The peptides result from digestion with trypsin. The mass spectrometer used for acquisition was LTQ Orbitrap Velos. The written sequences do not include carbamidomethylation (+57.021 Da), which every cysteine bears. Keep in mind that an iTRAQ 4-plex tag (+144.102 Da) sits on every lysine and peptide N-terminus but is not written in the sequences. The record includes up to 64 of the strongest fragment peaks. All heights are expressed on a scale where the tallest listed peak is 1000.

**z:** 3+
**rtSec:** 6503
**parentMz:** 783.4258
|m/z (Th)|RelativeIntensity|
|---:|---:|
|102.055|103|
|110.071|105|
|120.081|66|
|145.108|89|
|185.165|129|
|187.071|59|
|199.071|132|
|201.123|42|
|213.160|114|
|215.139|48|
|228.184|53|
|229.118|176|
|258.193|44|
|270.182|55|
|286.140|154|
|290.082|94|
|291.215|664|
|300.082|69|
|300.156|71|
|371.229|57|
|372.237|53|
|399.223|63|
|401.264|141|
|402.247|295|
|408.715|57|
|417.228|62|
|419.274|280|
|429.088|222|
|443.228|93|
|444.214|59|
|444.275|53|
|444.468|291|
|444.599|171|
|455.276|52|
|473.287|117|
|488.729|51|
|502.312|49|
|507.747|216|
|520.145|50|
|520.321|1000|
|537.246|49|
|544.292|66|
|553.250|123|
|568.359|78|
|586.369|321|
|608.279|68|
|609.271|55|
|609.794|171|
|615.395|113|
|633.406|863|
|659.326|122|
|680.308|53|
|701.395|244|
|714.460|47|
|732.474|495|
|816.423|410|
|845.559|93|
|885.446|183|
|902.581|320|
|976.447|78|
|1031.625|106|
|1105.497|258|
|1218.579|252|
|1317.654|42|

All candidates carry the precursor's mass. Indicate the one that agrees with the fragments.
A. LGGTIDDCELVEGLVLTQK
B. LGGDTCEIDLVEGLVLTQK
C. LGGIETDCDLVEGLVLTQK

A.

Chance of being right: 0.99
Labelled peaks:
mz,ion
102.055,imm. E
145.108,tag ion
185.165,int(LV-CO)
187.071,int(EG)
201.123,int(ID-CO)
213.160,int(LV)
215.139,int(TI)
229.118,int(ID)
258.193,b1+
270.182,int(GLV)
286.140,int(VEG)
290.082,int(CE)
291.215,y1+
300.156,int(EGL)
372.237,b3+
399.223,int(LVEG)
401.264,y2-H2O+
402.247,y2-NH3+
419.274,y2+
455.276,b4-H2O+
473.287,b4+
502.312,y3-H2O+
520.321,y3+
568.359,b5-H2O+
586.369,b5+
615.395,y4-H2O+
633.406,y4+
701.395,b6+
714.460,y5-H2O+
732.474,y5+
816.423,b7+
845.559,y6+
902.581,y7+
976.447,b8+
1031.625,y8+
1105.497,b9+
1218.579,b10+
1317.654,b11+